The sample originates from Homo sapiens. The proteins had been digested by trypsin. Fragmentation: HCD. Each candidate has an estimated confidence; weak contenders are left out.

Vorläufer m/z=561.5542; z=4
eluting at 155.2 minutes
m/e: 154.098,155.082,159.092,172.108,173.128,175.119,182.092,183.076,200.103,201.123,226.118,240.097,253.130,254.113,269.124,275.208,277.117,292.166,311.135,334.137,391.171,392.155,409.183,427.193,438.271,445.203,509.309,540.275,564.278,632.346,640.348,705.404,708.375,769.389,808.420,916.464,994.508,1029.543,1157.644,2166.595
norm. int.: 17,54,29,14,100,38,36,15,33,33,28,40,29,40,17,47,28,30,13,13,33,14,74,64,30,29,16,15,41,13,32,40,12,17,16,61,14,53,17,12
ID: QAASSLQQASLKLFEMAYKK via the M+1 peak
Confidence in the match: fairly confident
Monoisotopic mass: 2241.1827 Da; Backbone bonds with an ion: 10 of 19; Organism: Homo sapiens
Marked peaks: 275.208 (y2); 438.271 (y3); 509.309 (y4); 640.348 (y5); 769.389 (y6); 916.464 (y7); 1029.543 (y8); 1157.644 (y9); 200.103 (b2); 445.203 (b5); 182.092 (b2-H2O); 183.076 (b2-NH3); 253.130 (b3-H2O); 254.113 (b3-NH3); 427.193 (b5-H2O); 540.275 (b6-H2O); 172.108 (a2); 173.128 (internal-SL-CO); 201.123 (internal-SL); 277.117 (internal-FE); 292.166 (internal-YK)